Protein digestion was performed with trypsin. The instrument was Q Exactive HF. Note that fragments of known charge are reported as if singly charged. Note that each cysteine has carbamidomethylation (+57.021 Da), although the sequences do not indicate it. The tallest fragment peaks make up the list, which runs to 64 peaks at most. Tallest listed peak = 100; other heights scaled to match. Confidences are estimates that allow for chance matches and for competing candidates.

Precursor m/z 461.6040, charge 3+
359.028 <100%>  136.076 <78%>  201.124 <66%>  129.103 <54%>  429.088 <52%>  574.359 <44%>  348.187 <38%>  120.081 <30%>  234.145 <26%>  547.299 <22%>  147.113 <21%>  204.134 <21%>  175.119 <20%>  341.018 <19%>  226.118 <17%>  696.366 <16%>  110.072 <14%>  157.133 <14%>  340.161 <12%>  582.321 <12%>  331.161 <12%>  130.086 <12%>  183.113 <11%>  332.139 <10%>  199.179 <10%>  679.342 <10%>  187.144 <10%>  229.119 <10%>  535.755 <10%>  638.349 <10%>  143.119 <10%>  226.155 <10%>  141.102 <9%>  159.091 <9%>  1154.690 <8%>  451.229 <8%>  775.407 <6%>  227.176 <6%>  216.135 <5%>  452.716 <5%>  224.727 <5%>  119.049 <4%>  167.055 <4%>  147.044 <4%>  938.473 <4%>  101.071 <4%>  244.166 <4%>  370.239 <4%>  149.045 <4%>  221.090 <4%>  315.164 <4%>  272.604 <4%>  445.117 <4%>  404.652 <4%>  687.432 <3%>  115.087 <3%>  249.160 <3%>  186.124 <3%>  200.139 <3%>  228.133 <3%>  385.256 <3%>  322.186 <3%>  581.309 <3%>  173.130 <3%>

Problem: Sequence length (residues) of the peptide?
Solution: Length: 12 residues.

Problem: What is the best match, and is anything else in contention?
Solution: DLKPQNLLINSK
Confidence in the match: 0.99
Runners-up: -

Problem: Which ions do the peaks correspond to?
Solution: immonium Q (101.071), y1-H2O+ (129.103), y1-NH3+ (130.086), y1+ (147.113), a2+ (201.124), y2-H2O+ (216.135), b2+ (229.119), y2+ (234.145), internal INS (315.164), y3-NH3+ (331.161), internal PQN (340.161), y3+ (348.187), y5+ (574.359), b5+ (582.321), b6-NH3+ (679.342), y6+ (687.432), b6+ (696.366), y10+ (1154.690)

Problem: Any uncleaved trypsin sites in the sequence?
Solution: None.

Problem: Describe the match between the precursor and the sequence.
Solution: theoretical_mz=461.6049; error=-2.0 ppm.

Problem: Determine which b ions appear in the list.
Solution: b2, b5 and b6.